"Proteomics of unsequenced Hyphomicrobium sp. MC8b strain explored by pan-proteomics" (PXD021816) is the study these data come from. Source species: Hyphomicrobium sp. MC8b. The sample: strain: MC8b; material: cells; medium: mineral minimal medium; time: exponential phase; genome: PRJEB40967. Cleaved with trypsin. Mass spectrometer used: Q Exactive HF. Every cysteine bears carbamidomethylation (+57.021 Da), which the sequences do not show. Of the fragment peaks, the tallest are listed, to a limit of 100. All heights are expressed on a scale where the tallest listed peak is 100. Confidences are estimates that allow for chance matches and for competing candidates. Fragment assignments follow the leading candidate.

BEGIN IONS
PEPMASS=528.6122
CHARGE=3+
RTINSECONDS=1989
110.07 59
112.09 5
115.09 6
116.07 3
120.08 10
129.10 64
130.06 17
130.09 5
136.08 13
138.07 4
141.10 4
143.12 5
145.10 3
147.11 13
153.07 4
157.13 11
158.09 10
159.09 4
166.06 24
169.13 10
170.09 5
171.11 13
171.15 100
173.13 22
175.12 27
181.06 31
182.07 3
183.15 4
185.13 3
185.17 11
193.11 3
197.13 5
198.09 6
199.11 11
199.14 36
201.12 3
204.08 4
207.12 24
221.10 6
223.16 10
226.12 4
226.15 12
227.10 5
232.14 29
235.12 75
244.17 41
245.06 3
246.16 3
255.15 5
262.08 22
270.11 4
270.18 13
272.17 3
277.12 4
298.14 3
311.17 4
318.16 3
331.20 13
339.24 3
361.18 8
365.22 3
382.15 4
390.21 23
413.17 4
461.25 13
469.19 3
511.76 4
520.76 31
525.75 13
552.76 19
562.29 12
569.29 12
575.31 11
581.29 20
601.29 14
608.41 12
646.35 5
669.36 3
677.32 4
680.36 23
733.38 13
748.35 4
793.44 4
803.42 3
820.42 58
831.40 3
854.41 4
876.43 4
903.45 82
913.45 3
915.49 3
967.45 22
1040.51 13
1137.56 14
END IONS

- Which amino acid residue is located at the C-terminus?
  R (arginine).

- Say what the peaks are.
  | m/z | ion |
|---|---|
| 175.12 | y1 +R |
| 232.14 | y2 +G |
| 361.18 | y3 +E |
| 575.31 | y5 +TI |
| 646.35 | y6 +A |
| 733.38 | y7 +S |
| 820.42 | y8 +S |
| 967.45 | y9 +M[Oxidation] |
| 552.76 | y10++ +H |
| 601.29 | y11++ +P |
| 199.14 | b2 +VV |
| 270.18 | b3 +A |
| 158.09 | y1-NH3 |
| 903.45 | y9-CH4SO |
| 1040.51 | y10-CH4SO |
| 520.76 | y10-CH4SO++ |
| 1137.56 | y11-CH4SO |
| 569.29 | y11-CH4SO++ |
| 171.15 | a2 |
| 382.15 | int PHM[Oxidation] |
| 469.19 | int PHM[Oxidation]S |
| 110.07 | imm(H) |
| 112.09 | imm(R-NH3) |

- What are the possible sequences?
  #1 VVALPHM[Oxidation]SSATIEGR, probability 0.99
Probable co-eluting peptide: LGLKPVPEADTAGSAR, 3+, precursor 527.96. Ions: b2 171.11, y4 390.21, y5 461.25, y6 562.29, b6 608.41, y7 677.32